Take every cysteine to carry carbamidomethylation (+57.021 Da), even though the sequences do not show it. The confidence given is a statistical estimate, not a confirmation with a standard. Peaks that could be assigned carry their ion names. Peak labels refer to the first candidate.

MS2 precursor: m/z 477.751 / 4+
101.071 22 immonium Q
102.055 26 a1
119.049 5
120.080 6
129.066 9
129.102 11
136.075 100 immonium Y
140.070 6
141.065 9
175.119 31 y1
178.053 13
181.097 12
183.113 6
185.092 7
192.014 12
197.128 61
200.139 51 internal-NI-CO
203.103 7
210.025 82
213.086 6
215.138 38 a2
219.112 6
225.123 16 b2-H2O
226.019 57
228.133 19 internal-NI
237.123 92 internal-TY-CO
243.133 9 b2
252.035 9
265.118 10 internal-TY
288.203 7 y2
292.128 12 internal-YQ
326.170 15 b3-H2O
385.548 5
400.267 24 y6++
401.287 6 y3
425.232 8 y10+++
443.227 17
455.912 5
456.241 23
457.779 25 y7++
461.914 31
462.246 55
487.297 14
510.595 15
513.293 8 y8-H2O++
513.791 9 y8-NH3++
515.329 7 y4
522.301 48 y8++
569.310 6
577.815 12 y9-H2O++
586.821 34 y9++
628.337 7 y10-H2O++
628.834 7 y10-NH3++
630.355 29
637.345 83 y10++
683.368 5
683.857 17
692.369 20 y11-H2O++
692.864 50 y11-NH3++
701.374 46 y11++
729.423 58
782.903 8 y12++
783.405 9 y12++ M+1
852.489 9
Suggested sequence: ELTYQTEEDRKNILR
ID confidence: 0.50
Could also be: ELTYQTEEDRKNLLR (0.50)
The sequence fits with Ile and with Leu.
Neutral mass: 1906.975 Da

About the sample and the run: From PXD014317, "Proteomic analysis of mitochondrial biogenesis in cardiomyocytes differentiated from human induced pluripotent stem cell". The study's record names Homo sapiens and Mus musculus. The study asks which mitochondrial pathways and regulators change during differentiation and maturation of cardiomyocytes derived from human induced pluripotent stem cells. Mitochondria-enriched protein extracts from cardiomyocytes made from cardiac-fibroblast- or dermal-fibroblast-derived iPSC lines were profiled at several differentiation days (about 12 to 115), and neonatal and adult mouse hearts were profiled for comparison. The sample: material: heart; time: neonatal (postnatal day 1); extract: mitochondria-enriched protein extract. The protease here was trypsin. Recorded on Q Exactive.